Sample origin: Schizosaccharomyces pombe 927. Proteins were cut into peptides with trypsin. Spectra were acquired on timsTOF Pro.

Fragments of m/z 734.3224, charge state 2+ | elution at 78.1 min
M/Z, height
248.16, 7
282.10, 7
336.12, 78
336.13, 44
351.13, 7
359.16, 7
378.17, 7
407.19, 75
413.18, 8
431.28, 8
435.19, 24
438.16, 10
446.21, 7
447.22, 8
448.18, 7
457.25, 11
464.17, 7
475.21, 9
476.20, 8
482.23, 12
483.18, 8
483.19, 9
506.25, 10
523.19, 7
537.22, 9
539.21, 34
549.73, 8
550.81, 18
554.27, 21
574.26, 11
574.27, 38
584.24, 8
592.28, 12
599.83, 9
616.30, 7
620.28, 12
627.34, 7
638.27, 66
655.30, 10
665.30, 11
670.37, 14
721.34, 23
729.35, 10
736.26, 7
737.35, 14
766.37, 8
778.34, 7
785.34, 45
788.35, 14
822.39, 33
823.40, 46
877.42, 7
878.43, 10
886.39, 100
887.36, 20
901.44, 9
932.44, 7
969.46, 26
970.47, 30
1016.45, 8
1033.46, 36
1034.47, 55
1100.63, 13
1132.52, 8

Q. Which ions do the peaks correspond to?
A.
- b(3), 336.12
- a(4), 407.19
- b(4), 435.19
- y(4), 539.21
- y(5)-CH4SO, 574.27
- y(5), 638.27
- b(6)-H2O, 665.30
- y(6)-CH4SO, 721.34
- y(6), 785.34
- y(7)-CH4SO, 822.39
- y(7), 886.39
- y(8)-CH4SO, 969.46
- y(8)-NH3, 1016.45
- y(8), 1033.46
- y(9), 1132.52

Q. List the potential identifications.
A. YGDVFTFVC[Carbamidomethyl]M[Oxidation]GR, probability 99%

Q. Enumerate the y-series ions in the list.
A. y4, y5, y6, y7, y8 and y9.

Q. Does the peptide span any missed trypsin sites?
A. None.

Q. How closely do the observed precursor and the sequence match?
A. Using the theoretical m/z of 734.3234, one obtains an error of -1.4 ppm.

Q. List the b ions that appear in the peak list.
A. b3 and b4.